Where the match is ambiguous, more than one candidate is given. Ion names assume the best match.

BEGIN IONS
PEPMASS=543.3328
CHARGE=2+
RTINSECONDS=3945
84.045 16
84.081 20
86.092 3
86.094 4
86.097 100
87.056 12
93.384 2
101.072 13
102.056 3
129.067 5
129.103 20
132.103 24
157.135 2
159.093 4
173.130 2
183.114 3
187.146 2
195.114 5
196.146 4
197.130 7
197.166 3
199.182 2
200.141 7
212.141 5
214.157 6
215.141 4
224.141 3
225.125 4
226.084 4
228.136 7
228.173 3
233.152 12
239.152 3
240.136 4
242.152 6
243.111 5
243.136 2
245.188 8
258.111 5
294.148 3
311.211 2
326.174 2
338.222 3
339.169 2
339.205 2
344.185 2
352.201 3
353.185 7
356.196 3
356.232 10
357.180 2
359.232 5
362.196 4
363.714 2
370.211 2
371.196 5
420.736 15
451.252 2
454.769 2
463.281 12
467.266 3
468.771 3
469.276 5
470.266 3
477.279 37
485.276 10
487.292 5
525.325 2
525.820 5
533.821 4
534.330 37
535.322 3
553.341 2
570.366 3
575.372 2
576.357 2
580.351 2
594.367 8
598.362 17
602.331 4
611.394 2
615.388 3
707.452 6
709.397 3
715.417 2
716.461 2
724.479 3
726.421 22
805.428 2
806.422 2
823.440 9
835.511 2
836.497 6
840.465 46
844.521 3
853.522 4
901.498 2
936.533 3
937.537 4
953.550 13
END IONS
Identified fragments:
84.045  E-H2O immonium
84.081  K-NH3 immonium
86.097  L/I immonium
101.072  a1
102.056  E immonium
132.103  y1
214.157  a2
215.141  y2-H2O
224.141  b2-H2O
225.125  b2-NH3
233.152  y2
242.152  b2
344.185  y3-H2O
352.201  b3-H2O
353.185  b3-NH3
362.196  y3
370.211  b3
469.276  b8-NH3^2
534.330  precursor-H2O^2
594.367  b5-NH3
611.394  b5
707.452  b6-NH3
716.461  y6
724.479  b6
835.511  b7-H2O
836.497  b7-NH3
844.521  y7
853.522  b7
937.537  b8-NH3
Leading candidate: QIQKIIETL
Posterior probability: 0.99
PTMs: none | Calculated mass: 1084.6492 Da | Mass error: +1.7 ppm | Bond coverage: 6 of 8 | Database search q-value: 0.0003 | From protein: Prefoldin subunit 2 (PFDN2, Q9UHV9)

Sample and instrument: The sample derives from Homo sapiens. Which protease was used? None; the peptides were measured undigested. How were the spectra acquired? On Orbitrap Fusion, using HCD.